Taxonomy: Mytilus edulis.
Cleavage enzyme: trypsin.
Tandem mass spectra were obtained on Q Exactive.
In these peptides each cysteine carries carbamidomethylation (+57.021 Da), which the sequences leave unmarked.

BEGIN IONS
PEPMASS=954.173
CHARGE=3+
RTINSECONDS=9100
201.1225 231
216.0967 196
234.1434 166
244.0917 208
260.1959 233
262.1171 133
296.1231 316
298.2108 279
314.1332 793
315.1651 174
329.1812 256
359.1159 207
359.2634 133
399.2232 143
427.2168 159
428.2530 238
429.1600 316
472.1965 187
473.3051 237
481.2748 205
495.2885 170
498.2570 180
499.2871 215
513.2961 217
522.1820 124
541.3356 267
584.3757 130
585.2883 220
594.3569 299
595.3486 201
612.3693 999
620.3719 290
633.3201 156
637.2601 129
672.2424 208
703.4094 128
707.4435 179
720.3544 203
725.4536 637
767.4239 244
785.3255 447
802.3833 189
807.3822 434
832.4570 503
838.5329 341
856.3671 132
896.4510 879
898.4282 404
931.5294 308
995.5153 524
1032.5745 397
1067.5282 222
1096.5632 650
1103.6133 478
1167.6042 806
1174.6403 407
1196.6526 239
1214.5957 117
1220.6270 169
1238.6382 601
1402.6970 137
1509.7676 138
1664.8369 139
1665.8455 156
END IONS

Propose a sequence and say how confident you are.
AILSQVLLDQDPTDIAATVEM[Oxidation]FNVLK, 0.99

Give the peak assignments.
612.3693,b6
896.4510,y7
1167.6042,y10
314.1332,internal-DPT
1096.5632,y9
725.4536,b7
1238.6382,y11
995.5153,y8
832.4570,y7-CH4SO
1174.6403,y11-CH4SO
838.5329,b8
296.1231,internal-DPT-H2O
429.1600,internal-DPTD
594.3569,b6-H2O
620.3719,y5
298.2108,b3
329.1812,internal-LSQ
1196.6526,b11
473.3051,y4
260.1959,y2
201.1225,internal-LS
513.2961,b5
244.0917,internal-DQ
359.1159,internal-DQD
595.3486,b6-NH3
216.0967,internal-SQ
498.2570,y8++
707.4435,b7-H2O
315.1651,internal-SQV
495.2885,b5-H2O
1220.6270,y11-H2O
427.2168,internal-PTDI
1665.8455,y15 isotope
1664.8369,y15
1509.7676,b14
262.1171,internal-FN
359.2634,y3
584.3757,a6
703.4094,y6-CH4SO

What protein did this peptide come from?
HLCS (MEDL_61781, A0A8S3V5V8), residues 412 to 437.

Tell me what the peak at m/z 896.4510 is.
Peak m/z 896.4510 -> y7: the last 7 residues (EMFNVLK), charge 1+.